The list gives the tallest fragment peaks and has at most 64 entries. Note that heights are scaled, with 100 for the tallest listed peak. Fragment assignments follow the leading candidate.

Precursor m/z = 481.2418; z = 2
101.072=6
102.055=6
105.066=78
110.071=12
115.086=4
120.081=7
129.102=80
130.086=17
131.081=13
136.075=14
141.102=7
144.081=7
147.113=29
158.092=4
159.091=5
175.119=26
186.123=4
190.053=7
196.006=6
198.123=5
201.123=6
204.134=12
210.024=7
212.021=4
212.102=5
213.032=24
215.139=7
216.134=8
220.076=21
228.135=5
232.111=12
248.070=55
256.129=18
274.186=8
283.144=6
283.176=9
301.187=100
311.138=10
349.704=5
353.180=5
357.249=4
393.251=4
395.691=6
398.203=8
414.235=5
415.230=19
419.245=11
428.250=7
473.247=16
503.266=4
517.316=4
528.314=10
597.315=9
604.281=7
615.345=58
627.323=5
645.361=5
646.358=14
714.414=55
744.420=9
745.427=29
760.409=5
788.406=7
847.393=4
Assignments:
y1-H2O 129.102
y1-NH3 130.086
y1 147.113
y2-H2O 186.123
y2 204.134
a2 220.076
b2 248.070
y3-H2O 283.176
y3 301.187
y4-NH3 398.203
internal VSLN 414.235
y4 415.230
y5 528.314
y6 615.345
y7 714.414
Candidate sequences: {"SC(cam)VSLNPGK": "99%"}
PTMs: carbamidomethylation on C2
Elemental formula: C39H68N12O14S
Calculated mass: 960.4699 Da
Intensity explained: 50%
Organism: Mus musculus
Observed mass: 960.469 Da
Residues whose order the peaks leave open: S1-C2

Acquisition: The sample derives from Mus musculus. The sample: genotype: wild type; material: heart; extract: integral membrane fraction (carbonate-extracted); time: adult. Digestion was done with trypsin.